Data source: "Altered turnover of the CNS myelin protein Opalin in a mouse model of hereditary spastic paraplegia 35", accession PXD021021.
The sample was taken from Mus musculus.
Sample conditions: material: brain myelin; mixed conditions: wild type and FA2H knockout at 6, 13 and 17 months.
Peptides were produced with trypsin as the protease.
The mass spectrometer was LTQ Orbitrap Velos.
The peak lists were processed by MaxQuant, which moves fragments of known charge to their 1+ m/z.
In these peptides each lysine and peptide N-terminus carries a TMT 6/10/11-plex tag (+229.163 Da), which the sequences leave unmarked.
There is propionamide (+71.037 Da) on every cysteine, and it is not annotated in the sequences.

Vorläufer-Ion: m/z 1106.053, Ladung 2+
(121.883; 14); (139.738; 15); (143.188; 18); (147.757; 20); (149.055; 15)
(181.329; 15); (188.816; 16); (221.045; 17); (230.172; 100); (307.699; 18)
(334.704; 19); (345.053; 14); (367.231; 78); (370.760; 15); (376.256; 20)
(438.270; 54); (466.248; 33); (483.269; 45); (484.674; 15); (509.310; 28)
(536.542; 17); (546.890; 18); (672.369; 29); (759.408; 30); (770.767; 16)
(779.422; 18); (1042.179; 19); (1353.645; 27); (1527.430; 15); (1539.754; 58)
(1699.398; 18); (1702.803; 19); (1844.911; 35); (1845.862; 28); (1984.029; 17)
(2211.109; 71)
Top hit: HAAYSVGWEMAPAGAPGPGR (90%)
Elemental formula: C96[13C]4H148N27[15N]O27S
Monoisotopic mass: 2210.0894 Da
Cleavages seen: 8 of 19
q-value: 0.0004
Protein match: Immunoglobulin superfamily member 8 (Igsf8, Q8R366)
Residues: 336-355
Species: Mus musculus
Measured neutral mass: 2210.091 Da
Order not shown by the fragments: G7-A11, P12-A15, P16-R20
Fragment annotation: intact tag = 230.172 | b1 = 367.231 | precursor = 2211.109 | y16 = 1539.754 | b2 = 438.270 | y5 = 483.269 | y19 = 1844.911 | y5-17 = 466.248 | b5 = 759.408 | b4 = 672.369 | b3 = 509.310 | y14 = 1353.645 | y17 = 1702.803 | y9 = 779.422